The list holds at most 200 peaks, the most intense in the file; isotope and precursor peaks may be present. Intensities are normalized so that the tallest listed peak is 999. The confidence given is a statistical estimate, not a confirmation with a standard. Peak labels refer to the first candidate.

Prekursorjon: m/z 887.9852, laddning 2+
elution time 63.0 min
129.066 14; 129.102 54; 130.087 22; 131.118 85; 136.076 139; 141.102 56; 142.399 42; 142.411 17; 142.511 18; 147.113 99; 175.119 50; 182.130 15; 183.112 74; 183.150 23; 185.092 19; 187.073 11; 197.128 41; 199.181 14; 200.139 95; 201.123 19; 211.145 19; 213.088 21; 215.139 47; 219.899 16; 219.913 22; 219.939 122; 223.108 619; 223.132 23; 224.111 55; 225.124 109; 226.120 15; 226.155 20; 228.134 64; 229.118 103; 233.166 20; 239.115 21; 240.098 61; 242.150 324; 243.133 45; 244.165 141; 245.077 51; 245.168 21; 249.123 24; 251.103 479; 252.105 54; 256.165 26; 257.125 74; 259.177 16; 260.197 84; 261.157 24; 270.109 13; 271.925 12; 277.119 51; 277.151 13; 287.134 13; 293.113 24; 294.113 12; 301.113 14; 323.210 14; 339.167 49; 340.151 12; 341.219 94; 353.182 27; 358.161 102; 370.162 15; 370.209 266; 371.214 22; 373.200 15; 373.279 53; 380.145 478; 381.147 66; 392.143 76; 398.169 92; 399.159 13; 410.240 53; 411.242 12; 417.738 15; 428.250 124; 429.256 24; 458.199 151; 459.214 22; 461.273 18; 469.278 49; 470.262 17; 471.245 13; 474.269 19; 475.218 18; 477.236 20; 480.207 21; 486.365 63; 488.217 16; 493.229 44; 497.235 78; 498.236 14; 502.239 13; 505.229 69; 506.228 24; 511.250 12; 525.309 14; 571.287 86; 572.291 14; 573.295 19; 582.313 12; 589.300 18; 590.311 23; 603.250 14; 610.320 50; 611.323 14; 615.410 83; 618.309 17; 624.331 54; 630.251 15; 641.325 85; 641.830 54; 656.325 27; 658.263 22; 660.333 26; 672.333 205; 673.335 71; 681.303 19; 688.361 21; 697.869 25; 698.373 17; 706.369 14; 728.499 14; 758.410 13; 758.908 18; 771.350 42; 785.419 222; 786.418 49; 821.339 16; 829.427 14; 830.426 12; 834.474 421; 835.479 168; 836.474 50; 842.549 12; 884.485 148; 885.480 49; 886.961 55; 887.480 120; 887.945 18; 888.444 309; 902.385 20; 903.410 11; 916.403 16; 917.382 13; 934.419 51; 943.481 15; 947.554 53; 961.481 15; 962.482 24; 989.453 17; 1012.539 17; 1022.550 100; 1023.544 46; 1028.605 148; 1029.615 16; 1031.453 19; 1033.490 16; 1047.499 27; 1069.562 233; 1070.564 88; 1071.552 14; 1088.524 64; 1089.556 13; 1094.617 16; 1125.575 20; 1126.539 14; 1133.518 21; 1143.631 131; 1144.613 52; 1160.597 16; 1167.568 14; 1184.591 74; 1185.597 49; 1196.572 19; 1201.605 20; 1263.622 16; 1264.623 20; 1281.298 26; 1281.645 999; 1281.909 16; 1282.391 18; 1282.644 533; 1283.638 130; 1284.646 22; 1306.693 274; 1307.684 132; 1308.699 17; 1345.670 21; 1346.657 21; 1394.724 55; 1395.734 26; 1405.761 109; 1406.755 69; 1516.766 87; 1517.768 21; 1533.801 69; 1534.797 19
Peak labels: 147.113 y1+ +K, 260.197 y2+ +I, 373.279 y3+ +I, 486.365 y4+ +L, 615.410 y5+ +E, 728.499 y6+ +I, 1028.605 y9+ +GEN, 1143.631 y10+ +D, 1306.693 y11+ +Y, 1405.761 y12+ +V, 1533.801 y13+ +Q, 242.150 b2+ +IQ, 370.209 b3+ +Q, 469.278 b4+ +V, 129.102 y1-H2O+, 130.087 y1-NH3+, 758.410 y13-H2O++, 758.908 y13-NH3++, 225.124 b2-NH3+, 353.182 b3-NH3+, 916.403 b8-NH3+, 301.113 int. GEN, 470.262 int. NIEL, 506.228 int. QVYD, 136.076 Y immonium, 371.214 b3+ iso1, 1029.615 y9+ iso1, 1406.755 y12+ iso1, 1534.797 y13+ iso1
Best candidate: IQQVYDGENIELIIK (near certain, 99%)
PTMs: none; Formula: C80H131N19O26; Error: +2.6 ppm; Intensity explained: 18%; Bonds covered: 11 of 14; Protein: Titin (sls, Q9I7U4); Position in protein: 16869-16883; Protein's organism: Drosophila melanogaster

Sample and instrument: The specimen is from Drosophila melanogaster. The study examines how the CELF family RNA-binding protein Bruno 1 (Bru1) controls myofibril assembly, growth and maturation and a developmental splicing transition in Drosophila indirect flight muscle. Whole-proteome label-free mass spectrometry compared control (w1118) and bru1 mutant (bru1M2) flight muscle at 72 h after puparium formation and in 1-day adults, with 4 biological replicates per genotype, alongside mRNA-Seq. Experimental condition: material: flight muscle. Cleaved with trypsin. Data were collected with HCD fragmentation on Q Exactive HF.